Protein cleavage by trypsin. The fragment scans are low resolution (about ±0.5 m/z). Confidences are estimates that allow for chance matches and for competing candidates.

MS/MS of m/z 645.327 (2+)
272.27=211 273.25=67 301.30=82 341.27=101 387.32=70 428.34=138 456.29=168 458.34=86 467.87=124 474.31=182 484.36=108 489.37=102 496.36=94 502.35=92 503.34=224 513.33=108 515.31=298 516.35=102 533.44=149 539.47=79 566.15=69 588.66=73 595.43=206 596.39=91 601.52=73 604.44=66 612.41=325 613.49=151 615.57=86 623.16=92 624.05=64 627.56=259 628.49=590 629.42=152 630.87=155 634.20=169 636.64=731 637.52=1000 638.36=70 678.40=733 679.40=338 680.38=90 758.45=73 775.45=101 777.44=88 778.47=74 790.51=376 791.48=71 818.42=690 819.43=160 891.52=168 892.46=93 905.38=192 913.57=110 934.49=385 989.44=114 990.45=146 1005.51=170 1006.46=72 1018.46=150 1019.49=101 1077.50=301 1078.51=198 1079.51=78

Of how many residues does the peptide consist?
The peptide is 12 residues long.

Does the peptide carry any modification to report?
No.

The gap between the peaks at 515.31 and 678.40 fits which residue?
A difference of 163.09 is observed; it matches tyrosine (Y), residue mass 163.06.

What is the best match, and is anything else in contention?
{"LVDANVYGGEPR": 0.99}

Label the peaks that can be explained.
272.27 -> y2; 458.34 -> y4; 515.31 -> y5; 678.40 -> y6; 777.44 -> y7; 891.52 -> y8; 1077.50 -> y10; 539.47 -> y10^2; 513.33 -> b5; 612.41 -> b6; 775.45 -> b7; 1018.46 -> b10; 496.36 -> b5-NH3; 595.43 -> b6-NH3; 758.45 -> b7-NH3; 636.64 -> parent-H2O^2; 516.35 -> y5 isotope; 596.39 -> b6-NH3 isotope; 613.49 -> b6 isotope; 679.40 -> y6 isotope; 892.46 -> y8 isotope; 1019.49 -> b10 isotope; 1078.51 -> y10 isotope

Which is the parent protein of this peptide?
MACPF domain-containing protein (A0A8W8IH43), residues 1047 to 1058; it is shared, with other genes numbering 1.

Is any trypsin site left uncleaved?
No site was missed.

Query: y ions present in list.
y2, y4, y5, y6, y7, y8 and y10.

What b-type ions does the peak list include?
b5, b6, b7 and b10.